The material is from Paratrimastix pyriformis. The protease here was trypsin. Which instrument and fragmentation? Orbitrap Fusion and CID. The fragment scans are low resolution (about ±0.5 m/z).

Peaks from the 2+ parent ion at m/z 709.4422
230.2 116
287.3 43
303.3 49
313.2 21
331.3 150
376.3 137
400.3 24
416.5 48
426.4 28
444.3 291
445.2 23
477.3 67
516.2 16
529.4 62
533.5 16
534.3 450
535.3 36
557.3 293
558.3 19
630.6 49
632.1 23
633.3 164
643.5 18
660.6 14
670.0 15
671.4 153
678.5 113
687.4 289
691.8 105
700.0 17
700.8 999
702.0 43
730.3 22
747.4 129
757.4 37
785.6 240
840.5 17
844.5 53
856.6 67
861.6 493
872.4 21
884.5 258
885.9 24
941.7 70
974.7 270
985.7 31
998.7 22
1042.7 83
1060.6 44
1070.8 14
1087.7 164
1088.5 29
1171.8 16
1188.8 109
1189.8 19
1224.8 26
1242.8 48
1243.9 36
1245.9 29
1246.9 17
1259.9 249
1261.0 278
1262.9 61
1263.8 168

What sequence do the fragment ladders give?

With m/z 709.4422 and charge 2+, the precursor has a neutral mass of 1416.870 Da.

Stepping through the y ions from the C-terminus, beginning from water plus a proton (19.018):
y1 376.3: +357.3 = K(+229.16)
y2 477.3: +101.0 = T
y3 534.3: +57.0 = G
y4 633.3: +99.0 = V
y5 747.4: +114.1 = N
y6 861.6: +114.2 = N
y7 974.7: +113.1 = L/I
y8 1087.7: +113.0 = L/I
From the last y ion up to MH+: 330.2 = T with the terminal +229.16

Reading the b ions from the N-terminus, with a proton (1.007) as the start:
b1 331.3: +330.3 = T with the terminal +229.16
b2 444.3: +113.0 = L/I
b3 557.3: +113.0 = L/I
b4 671.4: +114.1 = N
b5 785.6: +114.2 = N
b6 884.5: +98.9 = V
b7 941.7: +57.2 = G
b8 1042.7: +101.0 = T
Last b -> MH+ - H2O (whole peptide): 357.2 = K(+229.16)

(tmt)-TLINNVGTK(tmt) matches; calculated mass 1416.871 Da. The ladders do not distinguish L from I.

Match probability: 99%
Fragment matches: a1+ (303.3); b1+ (331.3); y1+ (376.3); a2+ (416.5); b2-H2O+ (426.4); b2+ (444.3); b2+ 13C (445.2); y2+ (477.3); a3+ (529.4); y3+ (534.3); y3+ 13C (535.3); b3+ (557.3); b3+ 13C (558.3); y4+ (633.3); b4+ (671.4); prec-H2O++ (700.8); y5-NH3+ (730.3); y5+ (747.4); a5+ (757.4); b5+ (785.6); y6-NH3+ (844.5); a6+ (856.6); y6+ (861.6); b6+ (884.5); b7+ (941.7); y7+ (974.7); b8+ (1042.7); y8+ (1087.7); y8+ 13C (1088.5)